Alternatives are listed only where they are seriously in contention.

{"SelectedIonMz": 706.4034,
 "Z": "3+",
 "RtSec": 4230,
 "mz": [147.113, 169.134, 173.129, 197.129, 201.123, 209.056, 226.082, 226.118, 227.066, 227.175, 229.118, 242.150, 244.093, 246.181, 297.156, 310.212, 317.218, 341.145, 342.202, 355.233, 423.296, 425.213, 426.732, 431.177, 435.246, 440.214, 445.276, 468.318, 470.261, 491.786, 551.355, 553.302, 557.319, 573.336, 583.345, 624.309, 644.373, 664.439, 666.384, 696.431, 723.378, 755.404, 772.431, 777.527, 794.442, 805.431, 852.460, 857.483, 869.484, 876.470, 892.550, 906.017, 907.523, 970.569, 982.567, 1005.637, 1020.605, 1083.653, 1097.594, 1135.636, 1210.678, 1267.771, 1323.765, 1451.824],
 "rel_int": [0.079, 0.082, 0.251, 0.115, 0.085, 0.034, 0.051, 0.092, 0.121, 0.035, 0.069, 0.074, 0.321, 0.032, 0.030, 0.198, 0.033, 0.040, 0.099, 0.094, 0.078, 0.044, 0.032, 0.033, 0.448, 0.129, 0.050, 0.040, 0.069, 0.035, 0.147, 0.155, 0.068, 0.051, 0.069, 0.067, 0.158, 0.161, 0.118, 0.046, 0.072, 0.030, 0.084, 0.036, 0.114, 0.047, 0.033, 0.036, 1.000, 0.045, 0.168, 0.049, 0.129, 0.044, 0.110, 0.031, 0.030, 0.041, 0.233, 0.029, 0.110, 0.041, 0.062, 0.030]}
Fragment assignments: 147.113 y1; 246.181 y2; 317.218 y3; 445.276 y4; 573.336 y5; 644.373 y6; 772.431 y7; 869.484 y8; 435.246 y8++; 982.567 y9; 491.786 y9++; 1097.594 y10; 1210.678 y11; 1323.765 y12; 1451.824 y13; 244.093 b2; 341.145 b3; 440.214 b4; 553.302 b5; 666.384 b6; 794.442 b7; 907.523 b8; 1020.605 b9; 1135.636 b10; 755.404 y7-NH3; 852.460 y8-NH3; 426.732 y8-NH3++; 226.082 b2-H2O; 227.066 b2-NH3; 169.134 int PV-CO; 197.129 int PV; 201.123 int LD-CO; 226.118 int QP; 227.175 int IL; 229.118 int LD; 242.150 int LQ; 297.156 int PQA; 310.212 int PVI; 342.202 int LLD; 355.233 int ILQ; 423.296 int PVIL; 425.213 int PQAQ; 468.318 int ILQL; 470.261 int QLLD; 551.355 int PVILQ; 624.309 int PQAQQA; 664.439 int PVILQL
Plausible peptides: {"DQPVILQLLDLPQAQQAVK": "very high, 99%"}
Formula: C95H161N25O29 | Theoretical neutral mass: 2116.1892 Da | Share of listed intensity explained: 83% | Backbone bonds with an ion: 17 of 18 | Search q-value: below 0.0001 | Protein's organism: Cupriavidus necator

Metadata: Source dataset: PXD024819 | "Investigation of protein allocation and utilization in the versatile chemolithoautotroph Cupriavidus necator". Sample origin: Cupriavidus necator H16. Conditions of this sample: strain: H16 (DSM 428); genome: GCA_000009285.2; material: whole cells; setting: chemostat steady state; medium: minimal medium, ammonium limitation (fructose carbon source); dilution rate: 0.20 per hour. The protease here was trypsin. Fragmentation was carried out by HCD, with Q Exactive HF as the instrument.